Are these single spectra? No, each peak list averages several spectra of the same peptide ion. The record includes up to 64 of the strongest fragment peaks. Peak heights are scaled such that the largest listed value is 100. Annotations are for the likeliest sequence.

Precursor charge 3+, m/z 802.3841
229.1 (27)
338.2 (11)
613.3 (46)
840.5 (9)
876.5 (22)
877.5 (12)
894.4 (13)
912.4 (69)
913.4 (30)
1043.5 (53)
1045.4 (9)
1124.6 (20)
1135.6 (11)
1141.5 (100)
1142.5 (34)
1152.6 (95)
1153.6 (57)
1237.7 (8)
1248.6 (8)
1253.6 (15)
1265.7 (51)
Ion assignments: y2+ = 338.2, y4+ = 613.3, y7+ = 912.4, y8+ = 1043.5, y10+ = 1253.6, b9+ = 876.5, b11+ = 1152.6, b12+ = 1265.7, b16++ = 840.5, y7-H2O+ = 894.4, b11-NH3+ = 1135.6, b12-NH3+ = 1248.6, a11+ = 1124.6, a12+ = 1237.7, y18-NH3++ or y18-H2O++ = 1045.4, b9+ 13C = 877.5, y7+ 13C = 913.4, b11+ 13C = 1153.6
Putative peptide: LNAQPHGASLYLPMEGLN(+0.98)C(+57.02)YR - high
Molecular formula: C105H161N29O32S2; Calculated monoisotopic mass: 2404.1304 Da; Matched intensity: 77%; Bonds covered: 8 of 20; Source protein: Aromatic-amino-acid aminotransferase (tyrB, P04693); Order not fixed by the main ion series: L1-S9, L10-Y11, E15-G16, N18-C19, Y20-R21

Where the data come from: Organism: Escherichia coli. Precursors were fragmented using HCD. The fragment scans are low resolution (about ±0.5 m/z).